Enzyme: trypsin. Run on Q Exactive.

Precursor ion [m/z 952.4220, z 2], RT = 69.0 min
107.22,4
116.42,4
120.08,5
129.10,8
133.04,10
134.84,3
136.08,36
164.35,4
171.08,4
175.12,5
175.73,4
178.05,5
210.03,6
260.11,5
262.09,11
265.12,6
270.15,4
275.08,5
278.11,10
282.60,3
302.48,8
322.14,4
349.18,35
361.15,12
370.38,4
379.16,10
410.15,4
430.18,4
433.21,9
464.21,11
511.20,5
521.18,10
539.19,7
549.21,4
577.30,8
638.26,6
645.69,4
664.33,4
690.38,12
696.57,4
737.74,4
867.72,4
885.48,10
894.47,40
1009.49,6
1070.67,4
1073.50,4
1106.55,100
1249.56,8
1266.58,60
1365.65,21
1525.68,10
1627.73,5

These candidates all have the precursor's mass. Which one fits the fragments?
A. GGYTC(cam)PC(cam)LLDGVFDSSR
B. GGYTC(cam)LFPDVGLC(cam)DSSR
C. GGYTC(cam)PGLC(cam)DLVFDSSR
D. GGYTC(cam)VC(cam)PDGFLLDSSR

D, i.e. GGYTC(cam)VC(cam)PDGFLLDSSR. A count of matched b and y ions gives 8 for A, 8 for B, 8 for C and 15 for D.

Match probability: 99%
Peak labels: [(120.08, "Imm-F"), (133.04, "Imm-C(cam)"), (136.08, "Imm-Y"), (175.12, "y1"), (260.11, "b3-H2O"), (262.09, "internal-TC(cam)"), (265.12, "internal-YT"), (278.11, "b3"), (322.14, "internal-GYT"), (349.18, "y3"), (361.15, "b4-H2O"), (379.16, "b4"), (433.21, "internal-DGFL"), (464.21, "y4"), (511.20, "a5"), (521.18, "b5-H2O"), (539.19, "b5"), (577.30, "y5"), (638.26, "b6"), (690.38, "y6"), (894.47, "y8"), (1009.49, "y9"), (1106.55, "y10"), (1249.56, "y11-NH3"), (1266.58, "y11"), (1365.65, "y12"), (1525.68, "y13")]